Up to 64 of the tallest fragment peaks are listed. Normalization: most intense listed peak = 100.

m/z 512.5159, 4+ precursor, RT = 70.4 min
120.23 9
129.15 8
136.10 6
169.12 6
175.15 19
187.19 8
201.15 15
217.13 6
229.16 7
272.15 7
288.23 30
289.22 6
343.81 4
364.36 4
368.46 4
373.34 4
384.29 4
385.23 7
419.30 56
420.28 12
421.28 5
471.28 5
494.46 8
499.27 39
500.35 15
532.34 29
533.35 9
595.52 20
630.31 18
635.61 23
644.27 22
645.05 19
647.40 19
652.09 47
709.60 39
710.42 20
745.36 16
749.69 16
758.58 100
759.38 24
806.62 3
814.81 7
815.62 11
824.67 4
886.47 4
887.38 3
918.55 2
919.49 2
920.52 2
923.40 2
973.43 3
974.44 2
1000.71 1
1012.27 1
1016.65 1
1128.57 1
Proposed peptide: DRLNMDLDRASLDLMIR
P(correct): 99%
Mods: none
Molecular formula: C84H147N27O28S2
Matched intensity: 74%
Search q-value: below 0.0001
Protein's organism: Mus musculus
Precursor neutral mass: 2046.034 Da
Residues the ladder does not order: D1-R2, A10-S11
Fragment matches:
120.23 9 n/a
129.15 8 n/a
136.10 6 n/a
169.12 6 n/a
175.15 19 y1+
187.19 8 n/a
201.15 15 n/a
217.13 6 n/a
229.16 7 n/a
272.15 7 b2+
288.23 30 y2+
289.22 6 n/a
343.81 4 n/a
364.36 4 n/a
368.46 4 n/a
373.34 4 b6++
384.29 4 n/a
385.23 7 b3+
419.30 56 y3+
420.28 12 y3+ 13C
421.28 5 n/a
471.28 5 a4+
494.46 8 n/a
499.27 39 b4+
500.35 15 b4+ 13C
532.34 29 y4+
533.35 9 y4+ 13C
595.52 20 y10++
630.31 18 b5+
635.61 23 b11-H2O++
644.27 22 b11++
645.05 19 n/a
647.40 19 y5+
652.09 47 y11++
709.60 39 y12++
710.42 20 n/a
745.36 16 b6+
749.69 16 b13-H2O++ or b13-NH3++
758.58 100 b13++
759.38 24 n/a
806.62 3 n/a
814.81 7 b14++
815.62 11 n/a
824.67 4 n/a
886.47 4 n/a
887.38 3 n/a
918.55 2 y8+
919.49 2 n/a
920.52 2 n/a
923.40 2 n/a
973.43 3 b8+
974.44 2 b8+ 13C
1000.71 1 n/a
1012.27 1 n/a
1016.65 1 n/a
1128.57 1 n/a

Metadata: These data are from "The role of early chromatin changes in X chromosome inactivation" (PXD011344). The sample was obtained from Mus musculus. Recorded for this sample: strain: TX1072 female embryonic stem cell line or derived clone; material: embryonic stem cell nuclear extract; extract: anti-FLAG immunoprecipitation, on-bead digest. The proteins underwent trypsin digestion. Fragmentation: HCD; instrument: Orbitrap Fusion. Low-resolution MS/MS; allow 0.5 m/z on fragment masses.